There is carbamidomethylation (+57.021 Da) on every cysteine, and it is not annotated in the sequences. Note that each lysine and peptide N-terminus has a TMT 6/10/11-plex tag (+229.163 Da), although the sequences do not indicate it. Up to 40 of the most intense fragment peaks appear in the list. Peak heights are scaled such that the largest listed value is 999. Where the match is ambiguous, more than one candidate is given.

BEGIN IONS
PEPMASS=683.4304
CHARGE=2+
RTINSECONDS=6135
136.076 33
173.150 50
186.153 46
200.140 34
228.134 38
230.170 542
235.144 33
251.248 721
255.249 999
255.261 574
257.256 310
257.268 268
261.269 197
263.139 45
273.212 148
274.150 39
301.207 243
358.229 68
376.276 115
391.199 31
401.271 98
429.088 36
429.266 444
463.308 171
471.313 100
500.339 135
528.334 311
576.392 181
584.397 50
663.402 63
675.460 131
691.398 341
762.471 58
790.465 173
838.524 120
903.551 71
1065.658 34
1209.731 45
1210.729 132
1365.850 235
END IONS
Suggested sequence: AQVYVLSK 99%
Theoretical neutral mass: 1364.8433 Da | Error: +2.1 ppm | Matched intensity: 49% | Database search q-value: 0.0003 | Precursor neutral mass: 1364.846 Da | Stretches of unproven order: none
Fragment matches:
136.08 → imm Y
230.17 → cleaved tag
273.21 → a1+
301.21 → b1+
376.28 → y1+
391.20 → internal-QVY
401.27 → a2+
429.27 → b2+
463.31 → y2+
500.34 → a3+
528.33 → b3+
576.39 → y3+
663.40 → a4+
675.46 → y4+
691.40 → b4+
762.47 → a5+
790.47 → b5+
838.52 → y5+
903.55 → b6+
1065.66 → y7+
1365.85 → precursor+

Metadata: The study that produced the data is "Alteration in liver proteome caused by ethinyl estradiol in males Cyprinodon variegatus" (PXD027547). The sample comes from Cyprinodon variegatus. The sample: run type: fraction series; material: liver; sex: male; TMT mix: 5 ethinyl estradiol 100 ng/L pools and 5 solvent control (DMSO) pools; time: 7 days exposure. The proteins were cleaved with trypsin. Recorded on LTQ Orbitrap Elite.